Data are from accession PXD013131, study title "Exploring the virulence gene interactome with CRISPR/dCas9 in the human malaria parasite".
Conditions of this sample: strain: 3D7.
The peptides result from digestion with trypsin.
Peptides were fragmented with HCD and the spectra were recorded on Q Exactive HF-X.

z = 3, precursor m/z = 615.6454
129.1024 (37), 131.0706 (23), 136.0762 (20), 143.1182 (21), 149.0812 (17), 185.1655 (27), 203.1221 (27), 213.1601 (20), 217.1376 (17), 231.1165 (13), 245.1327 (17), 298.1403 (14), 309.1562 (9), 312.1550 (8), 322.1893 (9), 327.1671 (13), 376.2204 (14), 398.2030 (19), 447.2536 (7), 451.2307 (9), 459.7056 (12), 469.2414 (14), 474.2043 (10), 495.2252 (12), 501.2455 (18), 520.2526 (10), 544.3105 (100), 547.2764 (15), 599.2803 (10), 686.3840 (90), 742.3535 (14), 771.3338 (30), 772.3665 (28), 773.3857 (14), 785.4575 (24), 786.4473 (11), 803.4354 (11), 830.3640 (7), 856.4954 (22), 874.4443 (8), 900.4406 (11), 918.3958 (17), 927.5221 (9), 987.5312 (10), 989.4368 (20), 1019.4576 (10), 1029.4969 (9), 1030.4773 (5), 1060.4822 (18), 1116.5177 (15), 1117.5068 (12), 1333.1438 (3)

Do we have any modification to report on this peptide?
No modification to report.

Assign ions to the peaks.
y4 376.2204, y5 447.2536, y6 544.3105, y8 686.3840, y9 785.4575, y10 856.4954, y11 927.5221, b2 231.1165, b4 474.2043, b7 771.3338, b8 918.3958, b9 989.4368, b10 1060.4822, y1-H2O 129.1024, a2 203.1221, PEA internal 298.1403, APAS internal 327.1671, PASAA internal 398.2030

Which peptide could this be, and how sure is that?
MVENPEAFAAVAAPASAAK
Match probability: 0.99